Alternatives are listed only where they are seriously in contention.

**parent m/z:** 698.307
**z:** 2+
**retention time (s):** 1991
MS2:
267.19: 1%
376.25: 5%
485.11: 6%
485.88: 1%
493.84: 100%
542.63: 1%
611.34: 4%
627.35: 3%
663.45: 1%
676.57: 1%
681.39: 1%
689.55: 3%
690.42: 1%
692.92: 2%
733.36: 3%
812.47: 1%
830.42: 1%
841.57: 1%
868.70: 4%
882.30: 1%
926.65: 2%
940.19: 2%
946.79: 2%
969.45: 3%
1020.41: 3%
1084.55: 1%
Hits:
1. MYDPRGGQDNSR (prob. 0.90)
Chemical formula: C55H86N20O21S | Calculated mass: 1394.5997 Da | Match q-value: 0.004 | Protein: Glutamine synthetase (LOC110087437, A0A6J0UVP6) | Location: 287-298 | Taxon: Pogona vitticeps | Neutral mass: 1394.599 Da | Order not fixed by the main ion series: M1-D3, P4-R5, G6-D9, N10-S11
Explained peaks:
m/z 493.84: y9^2
m/z 376.25: y3
m/z 611.34: b11^2
m/z 969.45: y9-17
m/z 733.36: y7
m/z 689.55: precursor-18^2
m/z 1020.41: b9

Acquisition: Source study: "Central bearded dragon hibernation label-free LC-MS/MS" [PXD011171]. The specimen is from Pogona vitticeps. Digestion of the proteins employed trypsin. The instrument used was Orbitrap Fusion Lumos. Fragment tolerance: 0.5 m/z.